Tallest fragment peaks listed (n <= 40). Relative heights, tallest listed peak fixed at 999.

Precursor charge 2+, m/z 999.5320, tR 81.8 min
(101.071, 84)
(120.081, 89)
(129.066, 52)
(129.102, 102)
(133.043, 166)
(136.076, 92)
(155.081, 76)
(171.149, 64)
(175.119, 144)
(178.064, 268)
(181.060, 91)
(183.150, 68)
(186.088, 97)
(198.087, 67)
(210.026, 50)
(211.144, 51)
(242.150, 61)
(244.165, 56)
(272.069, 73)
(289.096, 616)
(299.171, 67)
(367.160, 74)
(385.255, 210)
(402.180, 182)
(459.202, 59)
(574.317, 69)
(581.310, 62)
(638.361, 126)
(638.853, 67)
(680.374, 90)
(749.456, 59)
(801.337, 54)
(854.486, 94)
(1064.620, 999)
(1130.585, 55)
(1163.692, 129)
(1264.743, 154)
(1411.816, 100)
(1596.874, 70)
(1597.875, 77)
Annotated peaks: y1 = 175.119; y3 = 385.255; y8 = 854.486; y10 = 1064.620; y11 = 1163.692; y12 = 1264.743; y13 = 1411.816; y15 = 1596.874; b2 = 289.096; b3 = 402.180; b4 = 459.202; b2-NH3 = 272.069; a1 = 133.043; int PL-CO = 183.150; int GQ = 186.088; int PL = 211.144; int QI = 242.150; int QIG = 299.171; imm Q = 101.071; imm F = 120.081; y15 13C = 1597.875
Suggested sequence: C[Carbamidomethyl]QIGQFTVPLGGQQVPLR
Chance of being right: 0.99
Runners-up: none close
Mods: carbamidomethylation on C1 | Formula: C88H144N26O25S | Monoisotopic mass: 1997.0517 Da | Cleavages seen: 10 of 17 | Protein: Interferon-induced 35 kDa protein (IFI35, P80217) | Residues: 193-210 | Protein's organism: Homo sapiens | Observed mass: 1997.049 Da

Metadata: This one is from Homo sapiens. Recorded for this sample: material: primary macrophages; treatment: influenza A virus infection (H3N2 Udorn); time: 6 h; extract: phosphopeptide enrichment (iron affinity); method: Q Exactive positive DDA top10 HCD, 110 min gradient. Ions fragmented via HCD.